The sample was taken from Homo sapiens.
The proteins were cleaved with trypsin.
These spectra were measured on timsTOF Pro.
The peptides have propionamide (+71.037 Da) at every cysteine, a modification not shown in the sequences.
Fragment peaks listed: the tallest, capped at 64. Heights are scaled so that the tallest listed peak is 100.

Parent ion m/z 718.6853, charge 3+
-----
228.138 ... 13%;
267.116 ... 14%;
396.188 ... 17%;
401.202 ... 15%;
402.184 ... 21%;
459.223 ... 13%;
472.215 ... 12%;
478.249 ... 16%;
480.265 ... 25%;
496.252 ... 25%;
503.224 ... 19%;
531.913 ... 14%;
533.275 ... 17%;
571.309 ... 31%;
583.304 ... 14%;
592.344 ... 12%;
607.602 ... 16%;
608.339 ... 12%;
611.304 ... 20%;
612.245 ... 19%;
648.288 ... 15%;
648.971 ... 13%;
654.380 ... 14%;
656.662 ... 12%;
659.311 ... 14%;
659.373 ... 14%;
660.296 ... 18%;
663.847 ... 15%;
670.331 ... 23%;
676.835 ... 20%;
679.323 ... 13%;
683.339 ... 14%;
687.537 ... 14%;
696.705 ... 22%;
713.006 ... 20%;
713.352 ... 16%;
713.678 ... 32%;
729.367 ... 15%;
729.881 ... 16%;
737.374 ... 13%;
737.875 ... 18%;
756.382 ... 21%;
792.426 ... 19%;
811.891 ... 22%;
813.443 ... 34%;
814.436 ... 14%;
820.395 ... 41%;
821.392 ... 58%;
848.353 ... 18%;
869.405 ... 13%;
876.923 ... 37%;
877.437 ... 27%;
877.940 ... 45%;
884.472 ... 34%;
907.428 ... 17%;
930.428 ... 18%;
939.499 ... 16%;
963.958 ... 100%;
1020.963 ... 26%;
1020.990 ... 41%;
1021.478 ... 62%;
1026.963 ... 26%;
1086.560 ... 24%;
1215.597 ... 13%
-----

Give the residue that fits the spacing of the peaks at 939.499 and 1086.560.
gap=147.061; residue=phenylalanine (F); residue mass=147.068

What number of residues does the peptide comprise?
The peptide is 18 residues long.

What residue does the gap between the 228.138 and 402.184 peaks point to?
The difference is 174.046, which corresponds to cysteine (C) with propionamide, residue mass 174.046.

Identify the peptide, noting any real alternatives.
{"INCLEGTHEFFEAIGFQK": "firm"}

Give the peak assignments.
963.96	y16 2+
820.40	y14 2+
1020.99	y17 2+
876.92	y15 2+
1086.56	y9
811.89	y14-NH3 2+
402.18	b3
676.84	y11 2+
713.01	prec-NH3 3+
792.43	y7
939.50	y8
401.20	int(LEGT)
1215.60	y10
228.14	b2
592.34	y5

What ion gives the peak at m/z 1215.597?
The ion y10 gives the peak at m/z 1215.597; it corresponds to the last 10 residues (EFFEAIGFQK), charge 1+.

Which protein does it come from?
UBX domain-containing protein 6 (UBXN6, Q9BZV1), residues 208 to 225.

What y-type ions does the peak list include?
y5, y7, y8, y9, y10, y11, y14, y15, y16 and y17.